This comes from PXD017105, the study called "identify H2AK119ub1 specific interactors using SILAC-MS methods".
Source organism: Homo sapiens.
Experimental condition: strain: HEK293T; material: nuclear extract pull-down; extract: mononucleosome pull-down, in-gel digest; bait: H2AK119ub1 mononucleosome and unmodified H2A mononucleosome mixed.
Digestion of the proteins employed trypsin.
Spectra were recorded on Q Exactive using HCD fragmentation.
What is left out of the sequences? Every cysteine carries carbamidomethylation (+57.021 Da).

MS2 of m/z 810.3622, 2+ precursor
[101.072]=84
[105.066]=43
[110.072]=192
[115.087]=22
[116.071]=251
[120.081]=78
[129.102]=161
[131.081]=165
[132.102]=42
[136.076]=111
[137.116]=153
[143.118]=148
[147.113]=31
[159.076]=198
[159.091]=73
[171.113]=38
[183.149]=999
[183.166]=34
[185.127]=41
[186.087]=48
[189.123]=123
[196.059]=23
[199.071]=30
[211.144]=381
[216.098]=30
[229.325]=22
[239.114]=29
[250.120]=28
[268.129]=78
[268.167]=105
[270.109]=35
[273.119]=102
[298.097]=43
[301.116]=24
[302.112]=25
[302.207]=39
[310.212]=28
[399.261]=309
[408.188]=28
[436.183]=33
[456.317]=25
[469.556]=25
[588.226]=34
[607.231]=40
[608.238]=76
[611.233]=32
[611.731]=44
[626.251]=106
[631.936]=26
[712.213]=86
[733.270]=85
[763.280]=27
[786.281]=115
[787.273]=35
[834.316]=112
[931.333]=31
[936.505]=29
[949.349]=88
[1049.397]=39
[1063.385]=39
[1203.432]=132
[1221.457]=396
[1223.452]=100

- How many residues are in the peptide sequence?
  The peptide has 15 residues.

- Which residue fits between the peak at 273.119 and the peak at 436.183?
  Between the peaks lies a gap of 163.064, matching tyrosine (Y), for which the residue mass is 163.063.

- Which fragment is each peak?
  - 132.10: y1 +L
- 189.12: y2 +G
- 302.21: y3 +I
- 399.26: y4 +P
- 159.08: b2 +SA
- 273.12: b3 +N
- 436.18: b4 +Y
- 733.27: b6 +CH
- 834.32: b7 +T
- 1221.46: b11
- 611.23: b11 2+
- 171.11: y2-H2O
- 131.08: a2
- 408.19: a4
- 268.17: internal PIG
- 270.11: internal GDP
- 301.12: internal QGD
- 101.07: Q immonium
- 110.07: H immonium
- 136.08: Y immonium
- 611.73: b11 2+ isotope

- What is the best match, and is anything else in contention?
  SANYCHTSQGDPIGL
Posterior probability: 99%

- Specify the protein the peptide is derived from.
  Poly [ADP-ribose] polymerase 1 (PARP1, P09874), residues 904 to 918.

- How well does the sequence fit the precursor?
  The theoretical value, m/z 810.3596, yields a relative error of +3.3 ppm.

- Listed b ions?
  b2, b3, b4, b6, b7 and b11.

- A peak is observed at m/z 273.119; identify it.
  Peak at m/z 273.119, assigned b3: the first 3 residues (SAN), charge 1+.